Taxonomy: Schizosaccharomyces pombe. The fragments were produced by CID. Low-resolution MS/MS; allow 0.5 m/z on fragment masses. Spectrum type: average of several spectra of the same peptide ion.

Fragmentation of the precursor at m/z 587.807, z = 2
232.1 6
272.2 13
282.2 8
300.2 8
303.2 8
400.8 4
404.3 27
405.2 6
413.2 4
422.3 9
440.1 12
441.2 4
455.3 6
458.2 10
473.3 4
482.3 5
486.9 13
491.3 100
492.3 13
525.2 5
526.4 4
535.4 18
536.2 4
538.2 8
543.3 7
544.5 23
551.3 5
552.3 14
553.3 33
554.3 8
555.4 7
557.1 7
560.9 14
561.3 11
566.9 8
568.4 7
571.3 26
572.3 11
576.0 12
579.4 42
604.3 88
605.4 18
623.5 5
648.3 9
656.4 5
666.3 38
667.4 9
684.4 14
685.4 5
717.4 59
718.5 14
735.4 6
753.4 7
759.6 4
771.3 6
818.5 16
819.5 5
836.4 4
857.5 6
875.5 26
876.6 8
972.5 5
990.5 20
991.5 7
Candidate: SPDGTLLSTAGR (near certain)
Mods: none | Share of listed intensity explained: 73% | Source protein: Protein disulfide-isomerase C17H9.14c (SPAC17H9.14c, O13811) | Residues: 254-265 | Taxon: Schizosaccharomyces pombe
What each peak is: 232.1 = y2+, 303.2 = y3+, 404.3 = y4+, 491.3 = y5+, 604.3 = y6+, 717.4 = y7+, 818.5 = y8+, 875.5 = y9+, 990.5 = y10+, 544.5 = y11++, 300.2 = b3+, 458.2 = b5+, 571.3 = b6+, 684.4 = b7+, 771.3 = b8+, 473.3 = y5-H2O+, 857.5 = y9-H2O+, 486.9 = y10-H2O++, 282.2 = b3-H2O+, 553.3 = b6-H2O+, 666.3 = b7-H2O+, 753.4 = b8-H2O+, 272.2 = a3+, 543.3 = a6+, 656.4 = a7+, 405.2 = y4+ isotope, 492.3 = y5+ isotope, 554.3 = b6-H2O+ isotope, 572.3 = b6+ isotope, 605.4 = y6+ isotope, 667.4 = b7-H2O+ isotope, 685.4 = b7+ isotope, 718.5 = y7+ isotope, 819.5 = y8+ isotope, 876.6 = y9+ isotope, 991.5 = y10+ isotope